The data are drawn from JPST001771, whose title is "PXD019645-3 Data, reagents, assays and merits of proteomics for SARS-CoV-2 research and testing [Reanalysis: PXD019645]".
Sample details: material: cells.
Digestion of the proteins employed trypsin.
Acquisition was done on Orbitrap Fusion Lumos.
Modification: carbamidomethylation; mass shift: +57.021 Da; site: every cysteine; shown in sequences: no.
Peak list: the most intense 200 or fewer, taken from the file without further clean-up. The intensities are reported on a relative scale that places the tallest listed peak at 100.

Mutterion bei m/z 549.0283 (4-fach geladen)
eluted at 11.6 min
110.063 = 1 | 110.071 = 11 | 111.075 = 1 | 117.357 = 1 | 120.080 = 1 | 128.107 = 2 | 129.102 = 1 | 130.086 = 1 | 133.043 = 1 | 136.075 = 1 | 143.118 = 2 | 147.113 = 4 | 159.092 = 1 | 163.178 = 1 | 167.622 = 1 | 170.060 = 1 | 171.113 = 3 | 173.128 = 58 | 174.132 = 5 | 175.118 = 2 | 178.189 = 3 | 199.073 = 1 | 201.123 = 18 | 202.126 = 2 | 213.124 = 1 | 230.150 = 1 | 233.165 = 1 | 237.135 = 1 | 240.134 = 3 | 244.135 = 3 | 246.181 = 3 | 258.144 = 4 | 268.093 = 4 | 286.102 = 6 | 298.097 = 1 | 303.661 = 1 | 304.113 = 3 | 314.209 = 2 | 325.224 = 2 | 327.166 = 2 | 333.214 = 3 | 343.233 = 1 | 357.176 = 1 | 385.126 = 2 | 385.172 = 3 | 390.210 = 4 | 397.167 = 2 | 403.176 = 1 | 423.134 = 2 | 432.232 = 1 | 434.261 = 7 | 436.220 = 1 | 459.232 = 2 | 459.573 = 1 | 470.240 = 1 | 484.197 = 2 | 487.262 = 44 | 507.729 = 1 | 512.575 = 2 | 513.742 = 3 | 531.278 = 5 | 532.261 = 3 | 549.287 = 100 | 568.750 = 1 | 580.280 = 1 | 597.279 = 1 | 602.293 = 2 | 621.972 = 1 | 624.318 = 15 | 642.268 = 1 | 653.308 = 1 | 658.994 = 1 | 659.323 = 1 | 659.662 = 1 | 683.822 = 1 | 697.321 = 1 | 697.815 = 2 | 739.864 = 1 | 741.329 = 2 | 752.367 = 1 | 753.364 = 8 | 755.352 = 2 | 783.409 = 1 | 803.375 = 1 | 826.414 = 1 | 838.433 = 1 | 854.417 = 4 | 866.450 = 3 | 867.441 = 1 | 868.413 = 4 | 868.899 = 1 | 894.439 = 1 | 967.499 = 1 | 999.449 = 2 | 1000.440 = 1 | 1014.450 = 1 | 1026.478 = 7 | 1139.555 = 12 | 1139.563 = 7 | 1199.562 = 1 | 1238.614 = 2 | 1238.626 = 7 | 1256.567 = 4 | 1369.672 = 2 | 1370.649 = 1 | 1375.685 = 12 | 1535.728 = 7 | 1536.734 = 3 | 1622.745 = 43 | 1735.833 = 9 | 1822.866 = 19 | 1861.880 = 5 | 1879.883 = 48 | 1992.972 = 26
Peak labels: 175.118 = y1; 390.210 = y4; 487.262 = y5; 244.135 = y5^2; 624.318 = y6; 753.364 = y7; 866.450 = y8; 1026.478 = y9; 513.742 = y9^2; 1139.563 = y10; 1238.626 = y11; 1375.685 = y12; 459.232 = y12^3; 1535.728 = y13; 512.575 = y13^3; 1622.745 = y14; 1735.833 = y15; 868.413 = y15^2; 1822.866 = y16; 1879.883 = y17; 1992.972 = y18; 201.123 = b2; 314.209 = b3; 470.240 = y5-NH3; 303.661 = y6-H2O^2; 803.375 = y14-NH3^2; 1861.880 = y17-H2O; 173.128 = a2; 143.118 = internal-LG-CO; 171.113 = internal-LG; 237.135 = internal-HV; 240.134 = internal-LGS-H2O; 258.144 = internal-LGS; 298.097 = internal-CH; 385.126 = internal-SCH; 397.167 = internal-CHV; 484.197 = internal-SCHV; 110.071 = Imm-H; 133.043 = Imm-C(cam); 111.075 = Imm-H iso1; 174.132 = a2 iso1; 202.126 = b2 iso1; 1536.734 = y13 iso1
Peptide: SLLGSISCHVLCLEHPGSAR (confidence 99%)
Chemical formula: C92H153N29O29S2
Monoisotopic mass: 2192.0830 Da
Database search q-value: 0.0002
Neutral mass: 2192.084 Da